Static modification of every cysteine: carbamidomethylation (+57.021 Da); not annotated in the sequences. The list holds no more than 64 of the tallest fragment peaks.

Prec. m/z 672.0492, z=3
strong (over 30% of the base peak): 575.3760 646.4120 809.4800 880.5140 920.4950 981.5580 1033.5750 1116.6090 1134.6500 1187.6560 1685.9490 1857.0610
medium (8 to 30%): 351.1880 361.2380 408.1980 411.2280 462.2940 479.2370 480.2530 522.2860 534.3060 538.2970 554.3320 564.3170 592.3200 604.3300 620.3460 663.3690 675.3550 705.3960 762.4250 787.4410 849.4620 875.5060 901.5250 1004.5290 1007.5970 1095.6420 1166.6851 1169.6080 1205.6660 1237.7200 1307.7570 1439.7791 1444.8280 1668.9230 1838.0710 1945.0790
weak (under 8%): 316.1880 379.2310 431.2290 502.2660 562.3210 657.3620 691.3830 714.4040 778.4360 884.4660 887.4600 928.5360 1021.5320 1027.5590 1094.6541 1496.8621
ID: SAGLLGAHAAAITAYALTLTK - 0.99
Intensity explained: 60%
Backbone bonds with an ion: 14 of 20
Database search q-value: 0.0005
Observed mass: 2013.126 Da
Termini: one end was not made by the enzyme
Peak identities: y3 361.24, y4 462.29, y5 575.38, y6 646.41, y7 809.48, y8 880.51, y9 981.56, y10 1094.65, y13 1307.76, y14 1444.83, y17 1685.95, y19++ 928.54, b9 778.44, b10 849.46, b11 920.50, b12 1033.58, b14 1205.67, b16 1439.78, y14-NH3++ 714.40, y17-NH3 1668.92, y19-H2O 1838.07, b13-H2O 1116.61, b14-H2O 1187.66, int TLT 316.19

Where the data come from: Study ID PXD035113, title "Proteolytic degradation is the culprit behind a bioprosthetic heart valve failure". Sample from Homo sapiens. Protease used: trypsin. Source instrument: maXis.